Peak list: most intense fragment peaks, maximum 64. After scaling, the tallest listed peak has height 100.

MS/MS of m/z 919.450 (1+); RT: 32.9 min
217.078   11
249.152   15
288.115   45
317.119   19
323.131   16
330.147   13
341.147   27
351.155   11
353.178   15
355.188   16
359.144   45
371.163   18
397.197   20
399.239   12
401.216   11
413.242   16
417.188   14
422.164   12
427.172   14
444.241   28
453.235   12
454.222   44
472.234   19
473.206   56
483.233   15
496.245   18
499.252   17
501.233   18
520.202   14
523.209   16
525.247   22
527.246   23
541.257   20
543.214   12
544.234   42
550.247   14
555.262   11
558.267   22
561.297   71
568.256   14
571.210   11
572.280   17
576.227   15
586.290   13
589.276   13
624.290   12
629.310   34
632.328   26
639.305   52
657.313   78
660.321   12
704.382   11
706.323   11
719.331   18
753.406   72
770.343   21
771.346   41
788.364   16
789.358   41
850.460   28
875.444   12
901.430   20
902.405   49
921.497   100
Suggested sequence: SEAAIGGAML
Confidence: 0.99
Could also be: none in contention
Formula: C38H66N10O14S
Calculated mass: 918.4481 Da
Intensity explained: 38%
Cleavages seen: 7 of 9
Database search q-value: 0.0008
Protein: Protein deacetylase HDAC6 (HDAC6, Q9UBN7)
Protein positions: 925-934
Species: Homo sapiens
Annotated peaks: y6 561.297, y7 632.328, b2 217.078, b3 288.115, b4 359.144, b5 472.234, b7 586.290, b8 657.313, b9 788.364, b5-H2O 454.222, b7-H2O 568.256, b8-H2O 639.305, b9-H2O 770.343, a5 444.241, a8 629.310, prec-H2O 901.430, prec-NH3 902.405, internal GGAM 317.119

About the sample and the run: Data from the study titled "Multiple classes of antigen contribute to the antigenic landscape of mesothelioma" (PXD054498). The sample was prepared from Homo sapiens. The analysis was done without digesting the sample with a protease. Mass spectrometer: Bruker Daltonics timsTOF series.